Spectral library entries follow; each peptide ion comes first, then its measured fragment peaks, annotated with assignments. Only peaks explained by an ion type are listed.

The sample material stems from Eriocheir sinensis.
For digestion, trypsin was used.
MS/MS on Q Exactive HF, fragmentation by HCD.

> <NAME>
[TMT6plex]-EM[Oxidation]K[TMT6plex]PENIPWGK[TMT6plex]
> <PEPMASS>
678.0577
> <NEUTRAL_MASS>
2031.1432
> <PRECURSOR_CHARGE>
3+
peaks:
102.055; I=3 imm(E)
230.170; I=28 whole tag
331.218; I=6 a1
358.718; I=11 y4²⁺
359.214; I=6 b1
376.275; I=7 y1
432.256; I=2 b3²⁺
433.297; I=20 y2
545.306; I=4 b5²⁺
602.325; I=24 b6²⁺
619.376; I=12 y3
656.722; I=100 precursor-CH4SO³⁺
658.867; I=16 b7²⁺
672.047; I=2 precursor-H2O³⁺
672.380; I=4 precursor-NH3³⁺
716.428; I=63 y4
763.958; I=3 y9²⁺
799.507; I=2 b3-CH4SO
829.513; I=3 y5
943.558; I=3 y6
1139.646; I=4 b6-CH4SO
1169.652; I=4 y8
1203.645; I=2 b6
1252.725; I=4 b7-CH4SO
1316.725; I=2 b7
P(correct): 0.99

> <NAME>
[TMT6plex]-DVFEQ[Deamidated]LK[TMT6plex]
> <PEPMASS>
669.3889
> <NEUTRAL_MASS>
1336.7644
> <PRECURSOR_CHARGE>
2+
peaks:
102.055; I=4 imm(E)
120.081; I=44 imm(F)
230.170; I=100 whole tag
345.197; I=58 b1
376.275; I=59 y1
416.271; I=16 a2
444.265; I=37 b2
489.359; I=32 y2
591.333; I=17 b3
600.389; I=3 y3-H2O
618.403; I=15 y3
660.384; I=12 precursor-H2O²⁺
692.380; I=13 a4
720.374; I=23 b4
747.444; I=10 y4
821.421; I=2 a5
849.420; I=33 b5
894.512; I=24 y5
934.511; I=3 a6
962.504; I=15 b6
993.581; I=21 y6
P(correct): 0.99

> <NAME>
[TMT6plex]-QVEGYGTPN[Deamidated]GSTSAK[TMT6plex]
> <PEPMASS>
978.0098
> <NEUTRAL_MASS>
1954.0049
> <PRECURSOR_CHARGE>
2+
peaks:
136.076; I=2 imm(Y)
230.170; I=76 whole tag
270.108; I=1 int PN[Deamidated]G
330.233; I=24 a1
357.140; I=1 int PN[Deamidated]GS
358.228; I=84 b1
376.275; I=45 y1
429.301; I=14 a2
447.312; I=19 y2
457.296; I=40 b2
496.267; I=2 y8²⁺
534.344; I=21 y3
558.344; I=8 a3
586.339; I=52 b3
635.392; I=13 y4
643.360; I=26 b4
722.424; I=7 y5
761.436; I=1 y6-H2O
778.430; I=20 a5
779.445; I=100 y6
806.424; I=27 b5
863.443; I=24 b6
894.472; I=7 y7
936.498; I=13 a7
946.481; I=4 b7-H2O
964.492; I=40 b7
969.004; I=31 precursor-H2O²⁺
973.511; I=4 y8-H2O
991.524; I=72 y8
1092.572; I=7 y9
1149.594; I=19 y10
1158.569; I=2 b9-H2O
1176.573; I=39 b9
1233.594; I=2 b10
1312.658; I=9 y11
1320.626; I=2 b11
1351.660; I=1 y12-H2O
1369.681; I=21 y12
1480.710; I=4 y13-H2O
1490.693; I=2 b13-H2O
1498.716; I=8 y13
1508.705; I=3 b13
1579.751; I=6 b14
1597.787; I=11 y14
P(correct): 0.99

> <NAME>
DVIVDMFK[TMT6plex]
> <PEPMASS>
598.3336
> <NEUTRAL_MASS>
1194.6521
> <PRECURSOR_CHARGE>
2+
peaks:
104.053; I=7 imm(M)
120.081; I=13 imm(F)
185.165; I=22 int VI-CO
187.108; I=67 a2
213.159; I=11 int VI
215.103; I=100 b2
230.170; I=39 whole tag
247.075; I=1 int DM
300.191; I=4 a3
328.186; I=54 b3
346.142; I=2 int VDM
376.275; I=55 y1
427.254; I=4 b4
523.344; I=56 y2
542.281; I=2 b5
589.330; I=2 precursor-H2O²⁺
654.384; I=43 y3
751.397; I=2 y4-H2O
769.411; I=66 y4
868.480; I=37 y5
981.563; I=6 y6
P(correct): 0.99

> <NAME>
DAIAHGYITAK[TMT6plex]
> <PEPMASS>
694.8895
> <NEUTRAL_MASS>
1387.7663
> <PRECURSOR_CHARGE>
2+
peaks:
110.071; I=99 imm(H)
159.076; I=4 a2
167.092; I=3 int HG-CO
181.108; I=12 int AH-CO
185.128; I=1 int AI
187.071; I=15 b2
195.088; I=21 int HG
209.103; I=20 int AH
230.170; I=27 whole tag
266.124; I=9 int AHG
272.159; I=7 a3
300.155; I=32 b3
322.186; I=2 int IAH
358.151; I=15 int HGY
371.192; I=10 b4
376.275; I=36 y1
379.209; I=2 int IAHG
429.189; I=6 int AHGY
447.312; I=32 y2
471.235; I=6 int HGYI
480.255; I=19 a5
500.792; I=4 y7-H2O²⁺
508.251; I=19 b5
509.797; I=49 y7²⁺
536.308; I=1 y8-H2O²⁺
537.278; I=6 a6
545.316; I=17 y8²⁺
548.360; I=70 y3
565.272; I=24 b6
601.858; I=6 y9²⁺
637.376; I=6 y10²⁺
661.444; I=47 y4
685.883; I=4 precursor-H2O²⁺
686.384; I=5 precursor-H2O²⁺ 13C
700.340; I=6 a7
710.325; I=1 b7-H2O
728.336; I=14 b7
824.507; I=31 y5
841.419; I=7 b8
863.524; I=2 y6-H2O
881.529; I=100 y6
924.458; I=1 b9-H2O
995.491; I=1 b10-H2O
1018.588; I=21 y7
1089.627; I=8 y8
P(correct): 0.99